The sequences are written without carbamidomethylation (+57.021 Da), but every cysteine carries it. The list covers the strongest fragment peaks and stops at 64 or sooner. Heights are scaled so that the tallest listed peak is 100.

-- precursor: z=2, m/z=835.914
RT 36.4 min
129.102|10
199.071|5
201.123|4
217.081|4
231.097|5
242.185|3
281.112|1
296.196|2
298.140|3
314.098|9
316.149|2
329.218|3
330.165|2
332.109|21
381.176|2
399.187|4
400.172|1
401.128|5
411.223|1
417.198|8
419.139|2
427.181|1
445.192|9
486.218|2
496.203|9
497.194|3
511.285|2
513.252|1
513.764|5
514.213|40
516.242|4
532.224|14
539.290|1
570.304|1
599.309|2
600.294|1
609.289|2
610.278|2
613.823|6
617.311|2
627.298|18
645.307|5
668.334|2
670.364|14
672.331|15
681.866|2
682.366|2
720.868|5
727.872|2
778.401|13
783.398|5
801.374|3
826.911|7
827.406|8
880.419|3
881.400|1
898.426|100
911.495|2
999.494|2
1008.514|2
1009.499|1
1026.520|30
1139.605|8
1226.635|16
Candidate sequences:
1. DTDISIKPEGVREPD, probability 99%
Calculated mass: 1669.8159 Da; Backbone bonds with an ion: 11 of 14; Protein's organism: Homo sapiens; Neutral mass: 1669.813 Da
Peak labels: 898.426 is y8, 514.213 is b5-H2O, 1026.520 is y9, 332.109 is b3, 627.298 is b6-H2O, 1226.635 is y11, 672.331 is y6, 532.224 is b5, 670.364 is y12^2, 778.401 is y14^2, 445.192 is b4, 314.098 is b3-H2O, 827.406 is precursor-NH3^2, 417.198 is a4, 1139.605 is y10, 826.911 is precursor-H2O^2, 613.823 is y11^2, 645.307 is b6, 199.071 is b2-H2O, 231.097 is y2, 720.868 is b13^2, 513.764 is y9^2, 217.081 is b2, 516.242 is y4, 201.123 is int(IS), 298.140 is int(DIS-H2O), 880.419 is y8-H2O, 801.374 is y7, 242.185 is int(IK), 329.218 is int(SIK), 316.149 is int(DIS), 999.494 is b9, 727.872 is y13^2, 330.165 is int(TDI), 668.334 is int(PEGVRE), 1008.514 is y9-H2O, 617.311 is a6, 881.400 is y8-NH3, 427.181 is b4-H2O, 570.304 is y10^2, 539.290 is int(PEGVR), 1009.499 is y9-NH3

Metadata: Species of origin: Homo sapiens. Fragmentation technique: HCD.